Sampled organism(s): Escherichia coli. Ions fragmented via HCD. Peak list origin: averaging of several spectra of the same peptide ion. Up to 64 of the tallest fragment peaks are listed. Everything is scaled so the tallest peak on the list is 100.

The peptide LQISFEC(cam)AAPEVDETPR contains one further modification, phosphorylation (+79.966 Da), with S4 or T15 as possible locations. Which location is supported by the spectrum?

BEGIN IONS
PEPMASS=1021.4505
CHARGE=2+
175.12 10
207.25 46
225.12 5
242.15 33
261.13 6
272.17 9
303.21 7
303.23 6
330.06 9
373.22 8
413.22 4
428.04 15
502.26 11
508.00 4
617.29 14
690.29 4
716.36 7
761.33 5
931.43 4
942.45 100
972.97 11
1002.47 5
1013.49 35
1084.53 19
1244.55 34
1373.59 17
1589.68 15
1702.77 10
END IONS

The site is S4, that is, LQIS(ph)FEC(cam)AAPEVDETPR. The modification must be on S4, not on T15, to fit y8 at 942.45, y9 at 1013.49 and y11 at 1244.55.

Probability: 99%
Assignments:
175.12,y1
225.12,b2-NH3
242.15,b2
272.17,y2
373.22,y3
502.26,y4
617.29,y5
716.36,y6
931.43,b8-H3PO4
942.45,y8
1002.47,b9-H3PO4
1013.49,y9
1084.53,y10
1244.55,y11
1373.59,y12
1589.68,y14-H3PO4
1702.77,y15-H3PO4